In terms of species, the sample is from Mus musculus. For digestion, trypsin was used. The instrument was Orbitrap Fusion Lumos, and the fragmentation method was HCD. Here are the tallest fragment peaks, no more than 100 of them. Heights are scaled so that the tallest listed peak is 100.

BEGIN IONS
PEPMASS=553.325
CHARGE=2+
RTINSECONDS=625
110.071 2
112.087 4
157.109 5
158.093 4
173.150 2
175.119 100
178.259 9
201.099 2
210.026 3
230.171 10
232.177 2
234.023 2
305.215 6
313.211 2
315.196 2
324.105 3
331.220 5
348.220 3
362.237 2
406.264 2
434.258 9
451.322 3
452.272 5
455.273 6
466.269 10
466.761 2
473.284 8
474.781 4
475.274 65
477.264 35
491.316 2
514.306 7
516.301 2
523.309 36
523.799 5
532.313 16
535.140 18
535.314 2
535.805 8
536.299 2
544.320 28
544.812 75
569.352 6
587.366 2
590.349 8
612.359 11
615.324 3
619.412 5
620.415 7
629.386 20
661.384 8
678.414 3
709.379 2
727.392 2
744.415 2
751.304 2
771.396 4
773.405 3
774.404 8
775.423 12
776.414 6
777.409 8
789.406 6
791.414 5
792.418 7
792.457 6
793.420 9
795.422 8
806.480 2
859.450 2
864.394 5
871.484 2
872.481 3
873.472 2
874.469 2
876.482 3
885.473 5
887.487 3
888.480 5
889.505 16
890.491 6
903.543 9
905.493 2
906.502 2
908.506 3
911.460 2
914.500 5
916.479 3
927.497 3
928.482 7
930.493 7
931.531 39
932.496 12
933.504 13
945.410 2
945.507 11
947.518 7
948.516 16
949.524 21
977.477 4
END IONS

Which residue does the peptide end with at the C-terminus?
Arginine, written R.

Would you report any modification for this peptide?
Yes. Modification(s): a TMTpro tag on the N-terminus.

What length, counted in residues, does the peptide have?
Residue count: 7.

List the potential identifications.
(tmtpro)-GDIANRR
Conf.: confident, 99%
Not ruled out: none

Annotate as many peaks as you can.
112.087  immonium R-NH3
157.109  y1-H2O
158.093  y1-NH3
175.119  y1
305.215  intact tag
313.211  y2-H2O
315.196  y5²⁺
331.220  y2
362.237  b1
455.273  IANR internal
466.269  b6²⁺
477.264  b2
516.301  y4
544.320  p-H2O²⁺
544.812  p-NH3²⁺
590.349  b3
612.359  y5-NH3
629.386  y5
661.384  b4
727.392  y6-NH3
744.415  y6
775.423  b5
914.500  b6-NH3
931.531  b6

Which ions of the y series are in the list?
y1, y2, y4, y5 and y6.

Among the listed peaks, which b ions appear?
b1, b2, b3, b4, b5 and b6.